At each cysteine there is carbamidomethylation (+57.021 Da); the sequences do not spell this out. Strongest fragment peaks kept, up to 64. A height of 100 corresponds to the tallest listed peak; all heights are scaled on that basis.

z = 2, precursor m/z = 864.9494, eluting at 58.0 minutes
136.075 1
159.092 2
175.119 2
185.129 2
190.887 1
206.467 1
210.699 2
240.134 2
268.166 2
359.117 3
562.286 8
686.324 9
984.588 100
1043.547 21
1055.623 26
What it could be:
1. ALENDMAPILVTATNR - fairly high, 90%
Mods: none
Formula: C73H125N21O25S
Mass error: -1.9 ppm
Explained intensity: 73%
Protein: RuvB-like helicase (CHLRE_10g442700v5, A8II71)
Position in protein: 314-329
Protein's organism: Chlamydomonas reinhardtii
Observed mass: 1727.884 Da
Residues whose order the peaks leave open: A1-L2, E3-M6, P8-N15
Matched peaks:
984.588	y(9)
1055.623	y(10)
359.117	int. END
175.119	y(1)
185.129	b(2)

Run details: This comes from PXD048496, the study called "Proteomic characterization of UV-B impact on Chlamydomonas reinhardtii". The sample comes from Chlamydomonas reinhardtii. Recorded for this sample: material: cells, membrane-enriched pellet; treatment: UV-B; time: 16 h; medium: High Salt Medium. Proteins were proteolysed with trypsin. Measurements were performed with Q Exactive HF as the instrument.